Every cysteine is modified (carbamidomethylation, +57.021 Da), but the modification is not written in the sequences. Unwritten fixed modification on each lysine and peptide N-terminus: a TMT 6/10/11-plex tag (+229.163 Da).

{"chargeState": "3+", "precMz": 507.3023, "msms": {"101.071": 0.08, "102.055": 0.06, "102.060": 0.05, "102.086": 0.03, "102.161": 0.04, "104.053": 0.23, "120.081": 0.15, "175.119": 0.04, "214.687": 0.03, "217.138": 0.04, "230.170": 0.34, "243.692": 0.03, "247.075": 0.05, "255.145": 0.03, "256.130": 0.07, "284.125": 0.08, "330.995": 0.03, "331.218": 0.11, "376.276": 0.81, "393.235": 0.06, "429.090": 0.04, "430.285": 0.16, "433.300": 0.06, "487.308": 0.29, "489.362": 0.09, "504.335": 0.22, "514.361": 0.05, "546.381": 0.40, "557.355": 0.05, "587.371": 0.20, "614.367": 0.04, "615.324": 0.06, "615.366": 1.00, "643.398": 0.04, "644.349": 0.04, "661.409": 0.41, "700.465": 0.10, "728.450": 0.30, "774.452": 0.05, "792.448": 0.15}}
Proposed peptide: TVGQLMDGLK
Reliability: secure
Elemental formula: C61[13C]8H120N14[15N]2O19S
Precursor mass error: +0.3 ppm
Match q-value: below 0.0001
Species: Rattus norvegicus
Precursor neutral mass: 1518.885 Da
Marked peaks: {"101.071": "Q immonium", "104.053": "M immonium", "230.170": "intact tag", "247.075": "internal MD", "331.218": "b1", "376.276": "y1", "430.285": "b2", "487.308": "b3", "489.362": "y2", "546.381": "y3", "587.371": "a4", "615.366": "b4", "643.398": "y4-H2O", "661.409": "y4", "728.450": "b5", "792.448": "y5"}

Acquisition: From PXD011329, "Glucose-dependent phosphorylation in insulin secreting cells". Derived from Rattus norvegicus. Experimental condition: strain: INS-1E; material: cell lysate; medium: Krebs-Ringer bicarbonate HEPES buffer; multiplexed conditions: high glucose 16.7 mM and low glucose 2.5 mM at 5, 30 and 60 min. Protease for the digest: trypsin. Instrument of acquisition: LTQ Orbitrap Elite.